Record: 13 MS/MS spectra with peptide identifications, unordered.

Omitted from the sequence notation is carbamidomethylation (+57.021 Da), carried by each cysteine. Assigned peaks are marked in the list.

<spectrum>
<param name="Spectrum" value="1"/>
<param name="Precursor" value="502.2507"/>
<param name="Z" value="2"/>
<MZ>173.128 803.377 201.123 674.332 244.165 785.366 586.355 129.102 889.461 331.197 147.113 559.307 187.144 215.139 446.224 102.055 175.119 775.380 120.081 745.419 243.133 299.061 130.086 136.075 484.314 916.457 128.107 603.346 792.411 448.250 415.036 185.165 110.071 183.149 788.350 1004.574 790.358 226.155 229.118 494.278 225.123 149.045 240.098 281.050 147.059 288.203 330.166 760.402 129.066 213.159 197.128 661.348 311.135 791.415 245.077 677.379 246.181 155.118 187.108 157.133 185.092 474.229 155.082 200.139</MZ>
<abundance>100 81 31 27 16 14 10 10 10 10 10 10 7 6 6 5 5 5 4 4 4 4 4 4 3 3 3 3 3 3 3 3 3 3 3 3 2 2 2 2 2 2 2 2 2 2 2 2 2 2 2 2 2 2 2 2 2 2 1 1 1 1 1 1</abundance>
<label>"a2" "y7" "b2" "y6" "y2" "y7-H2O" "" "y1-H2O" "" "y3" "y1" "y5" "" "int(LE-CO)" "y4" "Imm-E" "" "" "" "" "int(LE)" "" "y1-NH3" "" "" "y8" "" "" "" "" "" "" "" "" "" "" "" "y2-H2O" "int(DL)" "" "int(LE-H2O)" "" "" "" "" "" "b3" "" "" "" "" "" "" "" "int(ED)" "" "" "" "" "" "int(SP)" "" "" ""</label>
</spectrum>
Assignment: SLEDLDSPK
Match confidence: 99%

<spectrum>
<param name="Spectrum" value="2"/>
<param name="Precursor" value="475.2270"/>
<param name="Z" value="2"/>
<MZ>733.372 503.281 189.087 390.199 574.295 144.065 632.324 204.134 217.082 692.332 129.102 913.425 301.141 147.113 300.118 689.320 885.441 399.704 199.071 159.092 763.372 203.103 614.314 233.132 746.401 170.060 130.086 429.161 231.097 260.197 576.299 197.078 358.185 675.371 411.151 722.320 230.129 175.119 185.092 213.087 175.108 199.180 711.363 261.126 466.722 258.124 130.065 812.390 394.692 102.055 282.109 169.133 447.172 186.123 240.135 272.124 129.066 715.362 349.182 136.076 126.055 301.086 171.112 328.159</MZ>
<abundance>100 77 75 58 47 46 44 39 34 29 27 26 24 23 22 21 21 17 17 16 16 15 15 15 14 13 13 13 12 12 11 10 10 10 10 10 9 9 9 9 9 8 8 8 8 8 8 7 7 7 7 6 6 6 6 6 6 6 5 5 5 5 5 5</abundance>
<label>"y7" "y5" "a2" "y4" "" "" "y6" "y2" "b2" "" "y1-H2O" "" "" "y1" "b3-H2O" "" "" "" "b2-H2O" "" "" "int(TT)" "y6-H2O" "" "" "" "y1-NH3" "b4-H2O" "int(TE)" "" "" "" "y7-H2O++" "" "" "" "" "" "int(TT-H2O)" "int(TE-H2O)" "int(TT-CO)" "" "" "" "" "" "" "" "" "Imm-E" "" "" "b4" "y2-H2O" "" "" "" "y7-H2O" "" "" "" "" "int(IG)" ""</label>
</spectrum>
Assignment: DTTEIGEGK
Match confidence: 99%

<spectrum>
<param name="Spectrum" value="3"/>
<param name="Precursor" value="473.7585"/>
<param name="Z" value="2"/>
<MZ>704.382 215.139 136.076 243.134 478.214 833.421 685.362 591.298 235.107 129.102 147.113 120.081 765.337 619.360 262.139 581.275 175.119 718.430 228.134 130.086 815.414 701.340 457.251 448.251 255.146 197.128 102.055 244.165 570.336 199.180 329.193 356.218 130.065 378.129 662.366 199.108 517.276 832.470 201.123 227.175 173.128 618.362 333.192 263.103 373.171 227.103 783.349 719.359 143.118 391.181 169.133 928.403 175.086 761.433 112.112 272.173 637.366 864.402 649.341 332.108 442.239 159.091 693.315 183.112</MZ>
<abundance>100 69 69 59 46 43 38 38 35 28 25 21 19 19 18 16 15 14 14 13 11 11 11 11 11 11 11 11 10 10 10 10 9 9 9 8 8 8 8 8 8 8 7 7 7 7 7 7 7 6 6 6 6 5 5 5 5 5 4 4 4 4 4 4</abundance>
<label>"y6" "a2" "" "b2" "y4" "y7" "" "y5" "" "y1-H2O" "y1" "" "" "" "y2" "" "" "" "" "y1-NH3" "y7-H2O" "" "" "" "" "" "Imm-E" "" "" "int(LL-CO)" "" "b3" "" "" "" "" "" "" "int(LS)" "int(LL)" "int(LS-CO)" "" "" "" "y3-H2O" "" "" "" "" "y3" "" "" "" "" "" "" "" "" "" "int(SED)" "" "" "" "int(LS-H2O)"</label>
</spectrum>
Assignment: LELLSEDK
Match confidence: 99%

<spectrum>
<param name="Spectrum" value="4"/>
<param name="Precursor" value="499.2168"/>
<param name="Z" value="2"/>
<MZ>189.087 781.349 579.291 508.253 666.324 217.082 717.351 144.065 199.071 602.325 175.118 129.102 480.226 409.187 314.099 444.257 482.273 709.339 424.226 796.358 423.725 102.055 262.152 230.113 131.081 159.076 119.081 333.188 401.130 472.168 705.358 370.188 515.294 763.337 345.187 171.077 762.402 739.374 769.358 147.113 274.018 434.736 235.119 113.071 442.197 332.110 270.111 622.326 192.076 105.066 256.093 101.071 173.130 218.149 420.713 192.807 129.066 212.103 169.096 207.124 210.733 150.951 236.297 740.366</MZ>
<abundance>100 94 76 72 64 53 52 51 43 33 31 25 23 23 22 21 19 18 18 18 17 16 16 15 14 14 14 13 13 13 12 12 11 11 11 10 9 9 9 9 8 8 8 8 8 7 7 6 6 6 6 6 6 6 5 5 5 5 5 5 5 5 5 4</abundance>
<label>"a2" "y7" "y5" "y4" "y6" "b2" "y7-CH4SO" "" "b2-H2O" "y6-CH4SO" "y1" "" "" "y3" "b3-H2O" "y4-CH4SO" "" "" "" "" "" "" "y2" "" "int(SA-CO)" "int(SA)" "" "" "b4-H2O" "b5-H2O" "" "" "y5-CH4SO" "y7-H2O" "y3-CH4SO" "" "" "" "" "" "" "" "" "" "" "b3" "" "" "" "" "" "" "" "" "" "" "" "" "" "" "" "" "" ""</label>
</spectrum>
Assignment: DTDSAVM[+15.9949]SR
Match confidence: 99%

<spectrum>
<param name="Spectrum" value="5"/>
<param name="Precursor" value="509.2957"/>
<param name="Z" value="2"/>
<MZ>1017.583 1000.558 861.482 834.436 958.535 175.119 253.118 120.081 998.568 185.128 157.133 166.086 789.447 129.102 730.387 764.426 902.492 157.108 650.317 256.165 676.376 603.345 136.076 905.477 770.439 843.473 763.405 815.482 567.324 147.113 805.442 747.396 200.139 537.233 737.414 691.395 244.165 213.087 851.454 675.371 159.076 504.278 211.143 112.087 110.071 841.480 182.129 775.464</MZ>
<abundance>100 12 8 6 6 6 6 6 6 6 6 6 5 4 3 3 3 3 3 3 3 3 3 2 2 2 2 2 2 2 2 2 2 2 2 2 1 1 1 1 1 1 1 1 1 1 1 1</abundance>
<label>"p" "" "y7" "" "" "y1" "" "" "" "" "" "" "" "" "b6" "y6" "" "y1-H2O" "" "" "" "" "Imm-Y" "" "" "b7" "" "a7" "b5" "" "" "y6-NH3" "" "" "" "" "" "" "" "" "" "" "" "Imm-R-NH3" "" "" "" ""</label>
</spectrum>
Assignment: RPLAEYIR
Match confidence: 90%

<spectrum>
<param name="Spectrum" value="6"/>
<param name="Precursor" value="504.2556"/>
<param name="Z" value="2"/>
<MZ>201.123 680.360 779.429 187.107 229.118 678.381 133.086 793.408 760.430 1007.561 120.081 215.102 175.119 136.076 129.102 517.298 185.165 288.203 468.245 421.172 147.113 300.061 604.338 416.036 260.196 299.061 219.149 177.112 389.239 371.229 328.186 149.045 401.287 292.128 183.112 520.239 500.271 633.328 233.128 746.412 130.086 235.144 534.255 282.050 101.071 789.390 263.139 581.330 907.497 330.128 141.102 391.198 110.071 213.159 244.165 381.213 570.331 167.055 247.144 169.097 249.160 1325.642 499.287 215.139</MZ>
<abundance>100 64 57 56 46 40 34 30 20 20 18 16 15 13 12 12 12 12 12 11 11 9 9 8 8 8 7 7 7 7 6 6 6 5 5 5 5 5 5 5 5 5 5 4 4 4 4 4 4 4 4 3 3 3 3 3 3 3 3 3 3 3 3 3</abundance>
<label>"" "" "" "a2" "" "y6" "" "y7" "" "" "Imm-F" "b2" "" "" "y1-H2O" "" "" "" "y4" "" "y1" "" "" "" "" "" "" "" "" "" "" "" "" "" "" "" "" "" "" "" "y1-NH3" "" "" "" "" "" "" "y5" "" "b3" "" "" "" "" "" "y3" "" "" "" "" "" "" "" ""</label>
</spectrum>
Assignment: DVDPISFSK
Match confidence: 99%

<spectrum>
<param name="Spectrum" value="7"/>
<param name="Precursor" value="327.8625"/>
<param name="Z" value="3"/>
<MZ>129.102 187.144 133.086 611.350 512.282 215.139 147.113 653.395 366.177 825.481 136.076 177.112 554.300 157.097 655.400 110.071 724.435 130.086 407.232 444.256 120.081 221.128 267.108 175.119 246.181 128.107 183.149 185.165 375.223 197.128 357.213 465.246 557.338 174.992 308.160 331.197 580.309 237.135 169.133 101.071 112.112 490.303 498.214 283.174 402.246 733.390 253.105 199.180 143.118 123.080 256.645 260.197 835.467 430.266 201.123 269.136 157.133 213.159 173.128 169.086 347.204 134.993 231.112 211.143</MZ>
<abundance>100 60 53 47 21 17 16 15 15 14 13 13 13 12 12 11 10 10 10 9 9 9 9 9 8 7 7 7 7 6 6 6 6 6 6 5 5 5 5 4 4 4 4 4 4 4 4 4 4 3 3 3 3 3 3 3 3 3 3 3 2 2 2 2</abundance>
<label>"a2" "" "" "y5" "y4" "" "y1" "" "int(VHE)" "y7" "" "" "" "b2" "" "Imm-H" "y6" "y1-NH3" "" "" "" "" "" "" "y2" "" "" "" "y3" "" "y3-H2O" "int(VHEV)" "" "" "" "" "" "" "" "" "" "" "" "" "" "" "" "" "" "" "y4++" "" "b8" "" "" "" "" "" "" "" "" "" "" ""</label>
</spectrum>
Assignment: GVTLVHEVK
Match confidence: 99%

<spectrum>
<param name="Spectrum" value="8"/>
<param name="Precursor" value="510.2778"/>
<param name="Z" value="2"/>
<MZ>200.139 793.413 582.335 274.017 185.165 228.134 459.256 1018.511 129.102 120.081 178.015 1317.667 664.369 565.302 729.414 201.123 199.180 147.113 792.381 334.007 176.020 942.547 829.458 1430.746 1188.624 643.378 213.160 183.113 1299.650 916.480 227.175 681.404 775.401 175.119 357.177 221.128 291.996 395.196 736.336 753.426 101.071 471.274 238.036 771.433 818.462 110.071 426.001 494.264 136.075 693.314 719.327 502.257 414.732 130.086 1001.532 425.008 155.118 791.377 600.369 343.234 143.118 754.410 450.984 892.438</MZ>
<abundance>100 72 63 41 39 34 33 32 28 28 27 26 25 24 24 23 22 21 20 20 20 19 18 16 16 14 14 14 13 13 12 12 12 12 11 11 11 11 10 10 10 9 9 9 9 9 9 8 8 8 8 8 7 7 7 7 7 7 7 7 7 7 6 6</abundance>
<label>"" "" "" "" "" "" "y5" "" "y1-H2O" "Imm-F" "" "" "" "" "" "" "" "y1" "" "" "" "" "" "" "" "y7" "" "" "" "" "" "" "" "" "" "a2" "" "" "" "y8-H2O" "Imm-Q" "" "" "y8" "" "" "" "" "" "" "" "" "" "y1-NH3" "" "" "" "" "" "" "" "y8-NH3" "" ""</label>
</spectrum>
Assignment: FTQAIPGASK
Match confidence: 90%

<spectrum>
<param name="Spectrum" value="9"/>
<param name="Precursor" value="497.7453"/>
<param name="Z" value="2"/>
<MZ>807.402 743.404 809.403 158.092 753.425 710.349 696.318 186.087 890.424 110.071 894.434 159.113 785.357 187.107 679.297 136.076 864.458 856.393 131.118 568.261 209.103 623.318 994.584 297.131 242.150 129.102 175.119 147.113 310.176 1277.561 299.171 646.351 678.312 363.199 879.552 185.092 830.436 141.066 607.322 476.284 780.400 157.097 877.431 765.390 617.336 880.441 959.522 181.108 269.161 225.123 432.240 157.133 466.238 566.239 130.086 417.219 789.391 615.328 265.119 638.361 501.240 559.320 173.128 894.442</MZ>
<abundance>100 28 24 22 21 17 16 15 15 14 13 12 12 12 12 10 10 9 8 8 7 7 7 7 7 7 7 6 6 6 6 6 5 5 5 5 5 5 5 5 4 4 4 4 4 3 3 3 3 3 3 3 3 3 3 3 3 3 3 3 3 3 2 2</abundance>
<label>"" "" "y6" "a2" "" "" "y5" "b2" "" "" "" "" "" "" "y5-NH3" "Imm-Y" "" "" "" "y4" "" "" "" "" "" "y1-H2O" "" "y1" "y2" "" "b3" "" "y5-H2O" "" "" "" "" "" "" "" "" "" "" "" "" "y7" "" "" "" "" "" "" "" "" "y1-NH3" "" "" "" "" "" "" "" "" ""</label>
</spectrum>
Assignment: NAIQEEYK
Match confidence: 99%

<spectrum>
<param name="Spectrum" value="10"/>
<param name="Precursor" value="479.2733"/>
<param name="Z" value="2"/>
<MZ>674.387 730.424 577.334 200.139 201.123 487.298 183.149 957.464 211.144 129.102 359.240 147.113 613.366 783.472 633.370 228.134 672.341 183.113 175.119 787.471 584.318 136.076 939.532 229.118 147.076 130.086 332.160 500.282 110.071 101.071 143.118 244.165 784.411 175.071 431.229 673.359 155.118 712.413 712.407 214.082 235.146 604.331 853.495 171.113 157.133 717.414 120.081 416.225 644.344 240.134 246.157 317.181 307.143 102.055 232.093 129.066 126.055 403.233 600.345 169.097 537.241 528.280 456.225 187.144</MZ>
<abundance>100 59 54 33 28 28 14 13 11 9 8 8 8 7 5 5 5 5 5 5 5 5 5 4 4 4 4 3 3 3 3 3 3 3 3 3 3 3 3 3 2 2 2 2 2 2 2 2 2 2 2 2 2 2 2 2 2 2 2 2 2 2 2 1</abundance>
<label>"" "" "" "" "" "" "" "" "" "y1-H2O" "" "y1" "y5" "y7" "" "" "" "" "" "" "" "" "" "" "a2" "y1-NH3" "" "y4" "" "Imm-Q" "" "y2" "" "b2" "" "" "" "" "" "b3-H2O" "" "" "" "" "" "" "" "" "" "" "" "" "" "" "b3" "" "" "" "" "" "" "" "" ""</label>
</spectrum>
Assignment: SSGLLQQPK
Match confidence: 90%

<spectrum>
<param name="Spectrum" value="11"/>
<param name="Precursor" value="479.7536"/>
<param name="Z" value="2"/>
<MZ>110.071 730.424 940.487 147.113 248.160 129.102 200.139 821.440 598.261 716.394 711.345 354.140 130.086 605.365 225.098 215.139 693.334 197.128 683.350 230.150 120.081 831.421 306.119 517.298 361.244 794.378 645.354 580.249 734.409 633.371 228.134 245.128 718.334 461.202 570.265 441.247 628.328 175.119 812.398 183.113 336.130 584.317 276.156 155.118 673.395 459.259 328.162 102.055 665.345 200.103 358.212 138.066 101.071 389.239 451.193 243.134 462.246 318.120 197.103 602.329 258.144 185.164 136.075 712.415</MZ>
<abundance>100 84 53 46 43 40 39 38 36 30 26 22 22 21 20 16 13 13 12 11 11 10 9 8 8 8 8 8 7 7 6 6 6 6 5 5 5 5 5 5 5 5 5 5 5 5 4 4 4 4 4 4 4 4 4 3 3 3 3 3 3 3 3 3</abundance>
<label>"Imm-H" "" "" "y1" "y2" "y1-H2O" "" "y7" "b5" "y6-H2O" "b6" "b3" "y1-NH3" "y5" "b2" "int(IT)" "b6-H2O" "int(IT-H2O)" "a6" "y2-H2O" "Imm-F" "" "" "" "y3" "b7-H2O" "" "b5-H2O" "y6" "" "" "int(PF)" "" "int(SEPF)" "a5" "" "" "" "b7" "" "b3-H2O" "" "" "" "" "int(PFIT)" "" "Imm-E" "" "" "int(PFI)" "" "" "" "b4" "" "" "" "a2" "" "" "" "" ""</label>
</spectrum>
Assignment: HSEPFITK
Match confidence: 99%

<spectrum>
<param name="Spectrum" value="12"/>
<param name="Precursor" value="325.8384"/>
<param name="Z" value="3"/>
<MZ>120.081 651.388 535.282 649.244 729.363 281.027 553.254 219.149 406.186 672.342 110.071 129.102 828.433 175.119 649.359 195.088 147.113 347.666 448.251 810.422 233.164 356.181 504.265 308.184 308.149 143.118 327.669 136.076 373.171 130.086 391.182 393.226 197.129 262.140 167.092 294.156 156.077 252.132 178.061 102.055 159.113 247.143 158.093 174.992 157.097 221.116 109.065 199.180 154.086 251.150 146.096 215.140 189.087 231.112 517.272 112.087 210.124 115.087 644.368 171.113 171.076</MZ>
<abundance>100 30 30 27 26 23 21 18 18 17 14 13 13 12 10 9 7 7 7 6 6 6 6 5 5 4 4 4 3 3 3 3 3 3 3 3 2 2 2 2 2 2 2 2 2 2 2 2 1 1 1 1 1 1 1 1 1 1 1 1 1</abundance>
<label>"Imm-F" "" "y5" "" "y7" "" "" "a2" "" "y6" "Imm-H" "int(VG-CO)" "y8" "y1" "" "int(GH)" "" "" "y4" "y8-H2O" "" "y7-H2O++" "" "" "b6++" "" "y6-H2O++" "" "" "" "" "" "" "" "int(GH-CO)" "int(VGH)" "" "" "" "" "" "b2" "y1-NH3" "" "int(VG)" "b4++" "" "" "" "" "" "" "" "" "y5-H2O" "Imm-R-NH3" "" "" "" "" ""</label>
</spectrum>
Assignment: FVGHSSSVR
Match confidence: 99%

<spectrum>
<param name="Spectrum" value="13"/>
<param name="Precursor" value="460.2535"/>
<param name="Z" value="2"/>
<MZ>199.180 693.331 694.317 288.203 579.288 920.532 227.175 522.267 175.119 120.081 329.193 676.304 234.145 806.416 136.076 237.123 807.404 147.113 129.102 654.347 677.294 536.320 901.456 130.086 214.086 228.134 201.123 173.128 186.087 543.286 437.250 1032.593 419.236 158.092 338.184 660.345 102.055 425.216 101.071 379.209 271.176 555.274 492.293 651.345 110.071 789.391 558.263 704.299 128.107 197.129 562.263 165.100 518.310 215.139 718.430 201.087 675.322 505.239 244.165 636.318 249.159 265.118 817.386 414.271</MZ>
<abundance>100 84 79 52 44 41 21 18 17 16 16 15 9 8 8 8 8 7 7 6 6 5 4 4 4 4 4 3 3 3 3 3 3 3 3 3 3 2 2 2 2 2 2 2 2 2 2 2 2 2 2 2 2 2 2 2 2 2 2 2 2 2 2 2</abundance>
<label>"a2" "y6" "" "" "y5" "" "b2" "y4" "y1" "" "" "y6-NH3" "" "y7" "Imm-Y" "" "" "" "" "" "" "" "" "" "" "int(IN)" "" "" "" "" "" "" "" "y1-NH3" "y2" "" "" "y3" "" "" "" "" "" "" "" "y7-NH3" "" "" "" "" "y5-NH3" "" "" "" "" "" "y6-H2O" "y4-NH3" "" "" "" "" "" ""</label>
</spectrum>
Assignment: LINGPSYR
Match confidence: 99%

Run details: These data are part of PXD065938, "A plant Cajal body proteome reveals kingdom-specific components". The analysed material came from Nicotiana benthamiana. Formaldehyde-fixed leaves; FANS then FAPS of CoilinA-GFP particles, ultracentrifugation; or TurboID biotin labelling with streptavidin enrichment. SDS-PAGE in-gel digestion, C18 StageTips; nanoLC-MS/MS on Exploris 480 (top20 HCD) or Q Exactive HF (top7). Protease: trypsin. Processing: isotope clusters collapsed and converted to charge 1; other peaks left as measured.